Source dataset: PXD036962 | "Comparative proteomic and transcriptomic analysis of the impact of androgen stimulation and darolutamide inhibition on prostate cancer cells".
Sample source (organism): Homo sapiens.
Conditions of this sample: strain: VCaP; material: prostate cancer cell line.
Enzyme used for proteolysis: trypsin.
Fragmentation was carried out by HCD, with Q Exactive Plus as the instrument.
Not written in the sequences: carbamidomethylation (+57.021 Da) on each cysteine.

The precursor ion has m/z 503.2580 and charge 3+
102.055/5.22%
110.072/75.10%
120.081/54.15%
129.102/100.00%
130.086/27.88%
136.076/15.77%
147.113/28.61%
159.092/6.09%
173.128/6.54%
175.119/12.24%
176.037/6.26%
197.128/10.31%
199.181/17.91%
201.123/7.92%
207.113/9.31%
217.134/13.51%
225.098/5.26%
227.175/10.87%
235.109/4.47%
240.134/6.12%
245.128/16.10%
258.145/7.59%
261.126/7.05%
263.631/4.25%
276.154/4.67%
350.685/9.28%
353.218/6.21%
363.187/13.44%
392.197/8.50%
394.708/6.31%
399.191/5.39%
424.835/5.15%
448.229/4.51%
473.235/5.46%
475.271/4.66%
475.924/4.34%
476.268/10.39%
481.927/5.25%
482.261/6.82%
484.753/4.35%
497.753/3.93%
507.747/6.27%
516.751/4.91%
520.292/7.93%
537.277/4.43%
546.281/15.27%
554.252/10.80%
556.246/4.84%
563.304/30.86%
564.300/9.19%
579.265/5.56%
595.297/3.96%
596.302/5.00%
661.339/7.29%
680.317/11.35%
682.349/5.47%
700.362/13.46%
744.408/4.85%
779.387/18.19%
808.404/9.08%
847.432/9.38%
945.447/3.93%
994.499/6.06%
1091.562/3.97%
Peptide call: [Formyl]-M[Oxidation]IKPFFHSLSEK, 90%
Mods: formylation on the N-terminus and oxidation on M1
Calculated monoisotopic mass: 1506.7541 Da
Matched intensity: 73%
Bond coverage: 10 of 11
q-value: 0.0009
Protein's organism: Homo sapiens
Measured neutral mass: 1506.752 Da
Annotated peaks:
129.102  y_1-H2O
110.072  imm(H)
120.081  imm(F)
563.304  y_5
147.113  y_1
130.086  y_1-NH3
245.128  int(PF)
546.281  y_9^2
217.134  int(PF-CO)
700.362  y_6
363.187  y_3
476.268  y_4
847.432  y_7
350.685  y_6^2
808.404  b_6
392.197  int(PFF)
520.292  int(KPFF)
201.123  int(SL)
258.145  y_2-H2O
661.339  b_5
261.126  a_2
482.261  p-CH4SO^3 iso1
173.128  int(SL-CO)
507.747  b_8-H2O^2
176.037  b_1
353.218  b_3-CH4SO
994.499  y_8
682.349  y_6-H2O
473.235  b_7^2
225.098  int(HS)
481.927  p-CH4SO^3
102.055  imm(E)
516.751  b_8^2
744.408  b_6-CH4SO
276.154  y_2
537.277  y_9-H2O^2
1091.562  y_9
497.753  y_8^2